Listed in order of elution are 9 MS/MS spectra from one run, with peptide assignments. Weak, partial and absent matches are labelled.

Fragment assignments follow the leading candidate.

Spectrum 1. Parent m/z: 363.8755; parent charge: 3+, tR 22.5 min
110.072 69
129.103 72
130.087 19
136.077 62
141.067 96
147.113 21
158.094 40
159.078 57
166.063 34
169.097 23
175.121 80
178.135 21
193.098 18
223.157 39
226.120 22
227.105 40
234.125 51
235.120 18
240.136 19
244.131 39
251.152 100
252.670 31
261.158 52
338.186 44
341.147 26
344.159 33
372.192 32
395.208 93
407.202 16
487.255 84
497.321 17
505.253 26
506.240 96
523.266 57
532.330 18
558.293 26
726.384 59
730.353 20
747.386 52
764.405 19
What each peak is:
mz,ion
147.113,y1 +K
261.158,y2 +N
487.255,y4 +PE
244.131,y4^2
558.293,y5 +A
726.384,y7 +PA
532.330,b5
129.103,y1-H2O
130.087,y1-NH3
372.192,y3-H2O
240.136,internal PAA
341.147,internal PEN
110.072,Imm-H
Best match: LLHPAAPENK
Confidence: strong, 95%
Competing matches: none found
Matched intensity: 31% | Cleavages seen: 5 of 9 | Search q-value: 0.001

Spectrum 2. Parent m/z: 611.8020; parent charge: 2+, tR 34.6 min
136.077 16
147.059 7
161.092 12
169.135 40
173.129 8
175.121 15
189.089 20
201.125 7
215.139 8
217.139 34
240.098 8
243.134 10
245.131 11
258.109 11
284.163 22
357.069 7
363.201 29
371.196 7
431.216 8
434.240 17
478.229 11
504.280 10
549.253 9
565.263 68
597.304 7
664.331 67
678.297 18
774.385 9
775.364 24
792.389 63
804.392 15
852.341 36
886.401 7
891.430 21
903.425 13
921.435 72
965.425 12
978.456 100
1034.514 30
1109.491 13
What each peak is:
mz,ion
175.121,y1 +R
363.201,y3 +TS
478.229,y4 +D
565.263,y5 +S
664.331,y6 +V
792.389,y7 +Q
921.435,y8 +E
1034.514,y9 +L
189.089,b2 +TS
431.216,b4 +LE
774.385,y7-H2O
775.364,y7-NH3
903.425,y8-H2O
284.163,b3-H2O
161.092,a2
173.129,internal SL-CO
201.125,internal SL
215.139,internal LE-CO
240.098,internal EQ-H2O
243.134,internal LE
258.109,internal EQ
371.196,internal LEQ
Best match: TSLEQVSDTSR
Confidence: very strong, 99%
Competing matches: none found
Matched intensity: 58% | Cleavages seen: 8 of 10 | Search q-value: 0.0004

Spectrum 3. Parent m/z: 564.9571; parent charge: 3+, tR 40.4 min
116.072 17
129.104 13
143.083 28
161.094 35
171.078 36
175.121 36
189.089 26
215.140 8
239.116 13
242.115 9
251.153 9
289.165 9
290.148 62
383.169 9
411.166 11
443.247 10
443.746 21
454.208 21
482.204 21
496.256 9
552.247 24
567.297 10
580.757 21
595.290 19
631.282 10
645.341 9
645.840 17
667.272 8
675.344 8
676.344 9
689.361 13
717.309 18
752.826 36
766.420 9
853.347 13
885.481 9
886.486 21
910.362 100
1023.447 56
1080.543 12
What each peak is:
mz,ion
766.420,y6
1080.543,y9 +DAQ
129.104,y1-H2O
383.169,b4-H2O
496.256,b5-H2O
Best match: NSQAIVDAQNDYVKK
Confidence: weak, 60%
Competing matches: other [weak, 40%]

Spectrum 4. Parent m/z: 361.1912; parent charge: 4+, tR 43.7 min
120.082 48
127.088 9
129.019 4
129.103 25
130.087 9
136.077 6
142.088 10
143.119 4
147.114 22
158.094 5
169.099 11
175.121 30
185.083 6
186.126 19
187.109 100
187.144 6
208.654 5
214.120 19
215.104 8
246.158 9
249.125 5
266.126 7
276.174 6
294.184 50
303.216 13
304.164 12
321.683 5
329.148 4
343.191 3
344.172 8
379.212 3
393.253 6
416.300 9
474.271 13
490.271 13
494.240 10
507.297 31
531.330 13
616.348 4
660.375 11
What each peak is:
mz,ion
175.121,y1 +R
303.216,y2 +K
416.300,y3 +I
208.654,y3^2
531.330,y4 +D
660.375,y5 +E
158.094,y1-NH3
321.683,y5-H2O^2
120.082,Imm-F
Best match: TKEEFFEDIKR
Confidence: very strong, 99%
Competing matches: none found
Matched intensity: 24% | Cleavages seen: 5 of 10 | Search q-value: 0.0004

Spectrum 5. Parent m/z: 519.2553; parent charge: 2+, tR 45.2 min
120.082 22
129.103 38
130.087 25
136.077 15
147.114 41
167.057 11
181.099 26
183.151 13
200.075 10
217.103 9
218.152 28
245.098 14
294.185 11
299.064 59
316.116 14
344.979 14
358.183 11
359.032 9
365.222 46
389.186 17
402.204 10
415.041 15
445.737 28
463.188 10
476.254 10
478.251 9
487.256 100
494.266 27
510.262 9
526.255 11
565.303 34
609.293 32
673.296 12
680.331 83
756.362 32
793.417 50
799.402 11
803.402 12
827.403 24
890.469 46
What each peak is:
mz,ion
147.114,y1 +K
218.152,y2 +A
365.222,y3 +F
494.266,y4 +E
565.303,y5 +A
680.331,y6 +D
793.417,y7 +I
890.469,y8 +P
445.737,y8^2
245.098,b2 +M[+15.9949]P
358.183,b3 +I
673.296,b6 +DAE
129.103,y1-H2O
130.087,y1-NH3
476.254,y4-H2O
181.099,b2-CH4SO
294.185,b3-CH4SO
609.293,b6-CH4SO
756.362,b7-CH4SO
827.403,b8-CH4SO
217.103,a2
487.256,parent-CH4SO^2
316.116,internal DAE
463.188,internal DAEF
526.255,internal PIDAE
120.082,Imm-F
Best match: M[+15.9949]PIDAEFAK
Confidence: very strong, 99%
Competing matches: none found
Matched intensity: 79% | Cleavages seen: 8 of 8 | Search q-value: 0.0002

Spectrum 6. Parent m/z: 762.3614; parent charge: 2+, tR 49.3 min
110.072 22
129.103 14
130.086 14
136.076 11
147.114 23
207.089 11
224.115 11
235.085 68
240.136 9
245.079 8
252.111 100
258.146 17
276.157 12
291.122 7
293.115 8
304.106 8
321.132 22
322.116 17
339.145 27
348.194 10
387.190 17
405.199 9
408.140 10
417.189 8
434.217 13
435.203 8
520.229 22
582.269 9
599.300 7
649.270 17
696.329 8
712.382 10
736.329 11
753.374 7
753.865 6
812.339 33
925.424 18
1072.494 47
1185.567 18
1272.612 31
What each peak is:
mz,ion
147.114,y1 +K
276.157,y2 +E
405.199,y3 +E
520.229,y4 +D
649.270,y5 +E
812.339,y6 +Y
925.424,y7 +L
1072.494,y8 +F
1185.567,y9 +I
1272.612,y10 +S
252.111,b2 +NH
339.145,b3 +S
599.300,b5 +IF
712.382,b6 +L
129.103,y1-H2O
130.086,y1-NH3
258.146,y2-H2O
387.190,y3-H2O
696.329,y11-H2O^2
235.085,b2-NH3
321.132,b3-H2O
322.116,b3-NH3
434.217,b4-H2O
435.203,b4-NH3
582.269,b5-NH3
224.115,a2
245.079,internal ED
293.115,internal YE
348.194,internal SIF
408.140,internal YED
110.072,Imm-H
136.076,Imm-Y
Best match: NHSIFLYEDEEK
Confidence: very strong, 99%
Competing matches: none found
Matched intensity: 91% | Cleavages seen: 10 of 11 | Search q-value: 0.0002

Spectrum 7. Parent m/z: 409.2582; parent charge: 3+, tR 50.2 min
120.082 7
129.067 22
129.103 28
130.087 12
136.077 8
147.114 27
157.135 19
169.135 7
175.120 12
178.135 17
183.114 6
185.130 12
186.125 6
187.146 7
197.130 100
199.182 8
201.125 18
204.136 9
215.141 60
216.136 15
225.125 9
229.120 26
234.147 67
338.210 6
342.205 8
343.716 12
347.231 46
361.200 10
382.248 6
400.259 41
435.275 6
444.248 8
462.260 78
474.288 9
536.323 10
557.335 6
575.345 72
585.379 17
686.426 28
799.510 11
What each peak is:
mz,ion
147.114,y1 +K
204.136,y2 +G
400.259,y4 +PV
585.379,y6 +GK
686.426,y7 +T
343.716,y7^2
799.510,y8 +L
129.103,y1-H2O
130.087,y1-NH3
186.125,y2-H2O
382.248,y4-H2O
225.125,b2-H2O
215.141,a2
Best match: EIALLTGKPVGK
Confidence: very strong, 99%
Competing matches: none found
Matched intensity: 30% | Cleavages seen: 6 of 11 | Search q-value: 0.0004

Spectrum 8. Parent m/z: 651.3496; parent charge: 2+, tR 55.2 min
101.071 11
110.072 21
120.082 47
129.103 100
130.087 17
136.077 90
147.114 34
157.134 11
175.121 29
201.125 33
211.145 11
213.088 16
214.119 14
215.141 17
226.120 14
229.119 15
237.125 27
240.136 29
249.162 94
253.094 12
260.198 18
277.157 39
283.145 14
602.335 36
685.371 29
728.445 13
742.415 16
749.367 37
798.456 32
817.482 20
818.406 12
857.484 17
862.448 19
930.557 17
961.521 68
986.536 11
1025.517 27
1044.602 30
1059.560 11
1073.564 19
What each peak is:
mz,ion
175.121,y1 +R
728.445,y6
857.484,y7 +E
986.536,y8 +E
1073.564,y9 +S
229.119,b2 +DL
201.125,a2
101.071,Imm-Q
Best match: DLSEEQLQAIR
Confidence: strong, 90%
Competing matches: none found
Matched intensity: 13% | Cleavages seen: 5 of 10 | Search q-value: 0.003

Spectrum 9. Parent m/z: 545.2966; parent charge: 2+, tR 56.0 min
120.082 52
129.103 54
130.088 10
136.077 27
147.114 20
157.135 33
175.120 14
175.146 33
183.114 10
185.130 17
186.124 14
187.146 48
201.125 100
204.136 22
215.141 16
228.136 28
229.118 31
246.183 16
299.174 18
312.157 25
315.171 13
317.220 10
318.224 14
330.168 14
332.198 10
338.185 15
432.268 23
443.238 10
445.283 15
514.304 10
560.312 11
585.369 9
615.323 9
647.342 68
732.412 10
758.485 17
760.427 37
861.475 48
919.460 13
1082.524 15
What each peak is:
mz,ion
147.114,y1 +K
204.136,y2 +G
332.198,y3 +Q
445.283,y4 +L
560.312,y5 +D
647.342,y6 +S
760.427,y7 +L
861.475,y8 +T
229.118,b2 +DL
330.168,b3 +T
129.103,y1-H2O
130.088,y1-NH3
186.124,y2-H2O
315.171,y3-NH3
312.157,b3-H2O
201.125,a2
187.146,internal LT-CO
215.141,internal LT
299.174,internal LQG
Best match: DLTLSDLQGK
Confidence: very strong, 99%
Competing matches: none found
Matched intensity: 60% | Cleavages seen: 8 of 9 | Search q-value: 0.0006

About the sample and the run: Digested with trypsin. Note that the data were acquired on Orbitrap Fusion Lumos with HCD fragmentation.